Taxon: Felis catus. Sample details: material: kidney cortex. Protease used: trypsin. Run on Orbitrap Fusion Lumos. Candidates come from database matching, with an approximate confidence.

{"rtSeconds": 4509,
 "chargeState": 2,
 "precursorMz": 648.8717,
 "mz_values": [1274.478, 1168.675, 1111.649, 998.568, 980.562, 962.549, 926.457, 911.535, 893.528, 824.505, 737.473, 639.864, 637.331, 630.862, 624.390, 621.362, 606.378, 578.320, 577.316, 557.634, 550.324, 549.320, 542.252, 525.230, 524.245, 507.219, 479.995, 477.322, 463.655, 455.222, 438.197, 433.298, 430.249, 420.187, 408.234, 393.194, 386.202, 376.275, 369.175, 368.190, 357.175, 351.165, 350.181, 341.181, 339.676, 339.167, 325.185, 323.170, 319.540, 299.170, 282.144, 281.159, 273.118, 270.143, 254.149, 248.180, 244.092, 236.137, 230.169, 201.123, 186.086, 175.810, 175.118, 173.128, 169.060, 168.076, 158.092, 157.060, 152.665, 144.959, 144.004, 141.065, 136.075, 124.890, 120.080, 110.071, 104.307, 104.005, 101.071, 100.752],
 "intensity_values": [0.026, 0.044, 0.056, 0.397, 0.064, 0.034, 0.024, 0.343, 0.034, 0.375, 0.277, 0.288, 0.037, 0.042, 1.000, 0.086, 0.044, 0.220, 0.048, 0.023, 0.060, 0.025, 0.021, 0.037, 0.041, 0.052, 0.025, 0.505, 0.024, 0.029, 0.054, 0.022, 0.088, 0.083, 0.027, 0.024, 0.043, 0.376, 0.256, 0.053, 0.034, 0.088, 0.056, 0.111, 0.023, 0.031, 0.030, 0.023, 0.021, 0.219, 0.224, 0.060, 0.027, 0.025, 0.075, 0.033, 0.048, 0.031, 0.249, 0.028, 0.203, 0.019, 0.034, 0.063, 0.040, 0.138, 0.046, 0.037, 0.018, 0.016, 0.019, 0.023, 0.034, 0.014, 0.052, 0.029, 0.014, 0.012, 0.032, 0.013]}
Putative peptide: QGLSSSIFTK[TMT6plex]
Assignment confidence: confident, 99%
Mods: a TMT 6/10/11-plex tag on K10; Elemental formula: C55[13C]4H98N13[15N]O18; Calculated mass: 1295.7288 Da; Matched intensity: 73%; Bond coverage: 9 of 9; Protein match: aldehyde dehydrogenase (NAD(+)) (ALDH7A1, A0ABI7ZYH5); Location: 528-537; Observed mass: 1295.729 Da
Fragment ions: 101.071 -> a1+, 120.080 -> immonium F, 158.092 -> a2+, 168.076 -> b2-H2O+, 169.060 -> b2-NH3+, 173.128 -> internal-LS-CO, 186.086 -> b2+, 201.123 -> internal-LS, 230.169 -> tag ion, 281.159 -> b3-H2O+, 282.144 -> b3-NH3+, 299.170 -> b3+, 368.190 -> b4-H2O+, 369.175 -> b4-NH3+, 376.275 -> y1+, 386.202 -> b4+, 455.222 -> b5-H2O+, 477.322 -> y2+, 542.252 -> b6-H2O+, 606.378 -> y3-H2O+, 624.390 -> y3+, 639.864 -> precursor-H2O++, 737.473 -> y4+, 824.505 -> y5+, 893.528 -> y6-H2O+, 911.535 -> y6+, 980.562 -> y7-H2O+, 998.568 -> y7+, 1111.649 -> y8+, 1168.675 -> y9+